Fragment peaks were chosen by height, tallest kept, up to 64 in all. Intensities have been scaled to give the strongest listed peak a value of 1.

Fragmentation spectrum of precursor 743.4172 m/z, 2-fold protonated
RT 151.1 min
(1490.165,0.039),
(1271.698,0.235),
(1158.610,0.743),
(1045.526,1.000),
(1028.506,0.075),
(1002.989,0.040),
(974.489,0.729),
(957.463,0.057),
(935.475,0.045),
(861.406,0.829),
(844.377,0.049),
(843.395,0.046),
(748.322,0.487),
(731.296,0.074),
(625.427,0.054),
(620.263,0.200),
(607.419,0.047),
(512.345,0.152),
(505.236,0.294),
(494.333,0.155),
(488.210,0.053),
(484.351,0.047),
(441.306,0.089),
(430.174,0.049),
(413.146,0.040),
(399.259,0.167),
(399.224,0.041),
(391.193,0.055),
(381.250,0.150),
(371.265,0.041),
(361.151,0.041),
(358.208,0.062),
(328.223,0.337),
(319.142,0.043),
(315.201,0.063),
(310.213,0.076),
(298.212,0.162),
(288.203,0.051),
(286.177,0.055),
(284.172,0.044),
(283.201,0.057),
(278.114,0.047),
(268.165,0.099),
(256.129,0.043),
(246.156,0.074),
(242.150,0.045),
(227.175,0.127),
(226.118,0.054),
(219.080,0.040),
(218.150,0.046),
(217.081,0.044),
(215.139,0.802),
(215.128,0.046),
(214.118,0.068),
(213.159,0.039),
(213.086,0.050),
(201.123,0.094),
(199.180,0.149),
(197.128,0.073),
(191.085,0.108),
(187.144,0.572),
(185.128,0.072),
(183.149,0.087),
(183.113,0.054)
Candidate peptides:
1) TLILAIIQDNSER | secure
Modified residues: none; Formula: C64H112N18O22; Error: -0.0 ppm; Backbone bonds with an ion: 9 of 12; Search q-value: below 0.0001; Protein: histidine kinase (CT0531, Q8KF01); Observed mass: 1484.820 Da; Residues the ladder does not order: T1-L2, S11-R13
Peak assignments:
1045.526,y9
861.406,y7
215.139,b2
1158.610,y10
974.489,y8
187.144,a2
748.322,y6
328.223,b3
505.236,y4
1271.698,y11
620.263,y5
298.212,internal ILA
494.333,b5-18
512.345,b5
199.180,internal LI-28
227.175,internal LI
441.306,b4
310.213,b3-18
1028.506,y9-17
731.296,y6-17
197.128,b2-18
185.128,internal LA
957.463,y8-17
391.193,y3
625.427,b6
488.210,y4-17
844.377,y7-17
484.351,a5
607.419,b6-18
843.395,y7-18
242.150,internal IQ
217.081,internal SE

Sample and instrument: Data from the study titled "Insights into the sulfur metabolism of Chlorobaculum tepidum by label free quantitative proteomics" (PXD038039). Sample from Chlorobaculum tepidum TLS. Sample details: material: whole cell lysate; time: 20 hours post incubation. Digestion was done with trypsin. Precursor fragmentation: HCD.